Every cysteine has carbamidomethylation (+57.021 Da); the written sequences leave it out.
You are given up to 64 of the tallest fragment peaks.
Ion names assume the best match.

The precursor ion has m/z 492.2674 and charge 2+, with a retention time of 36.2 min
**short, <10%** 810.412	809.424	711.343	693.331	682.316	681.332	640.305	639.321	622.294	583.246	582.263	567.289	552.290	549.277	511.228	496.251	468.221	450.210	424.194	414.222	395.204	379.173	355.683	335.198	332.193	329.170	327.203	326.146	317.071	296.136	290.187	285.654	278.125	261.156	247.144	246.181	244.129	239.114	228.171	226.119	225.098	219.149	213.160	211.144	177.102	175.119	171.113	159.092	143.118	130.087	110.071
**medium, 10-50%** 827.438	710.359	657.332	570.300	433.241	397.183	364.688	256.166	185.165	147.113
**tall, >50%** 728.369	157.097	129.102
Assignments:
ion	m/z
y1 +K	147.113
y2 +N	261.156
y3 +A	332.193
y4 +T	433.241
y5 +H	570.300
y5^2+	285.654
y6 +S	657.332
y6^2+	329.170
y7 +A	728.369
y7^2+	364.688
y8 +V	827.438
y8^2+	414.222
b1 +[+43.0058]-I	157.097
b2 +V	256.166
b3 +A	327.203
y1-17	130.087
y2-17	244.129
y5-18	552.290
y6-18	639.321
y6-17	640.305
y7-18	710.359
y7-17	711.343
y7-18^2+	355.683
y8-18	809.424
y8-17	810.412
a1	129.102
a2	228.171
VA-28 internal	143.118
VA internal	171.113
SH internal	225.098
HT internal	239.114
ASH-18 internal	278.125
ASH internal	296.136
SHT internal	326.146
VASH internal	395.204
ASHT internal	397.183
HTAN internal	424.194
imm. H	110.071
Rank 1: [+43.0058]-IVASHTANK
ID confidence: 99%
Elemental formula: C41H70N14O14
Explained intensity: 77%
From protein: Coatomer subunit beta' (COPB2, P35606)
Residues: 864-872
Species: Homo sapiens

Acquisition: organism=Homo sapiens. Experimental condition: clinical group: histologically normal; time: fetal; material: placenta; extract: basic reversed-phase peptide fractionation; method: basic reversed-phase fractionation, LTQ Orbitrap Elite; fraction: 20. Precursor fragmentation: HCD.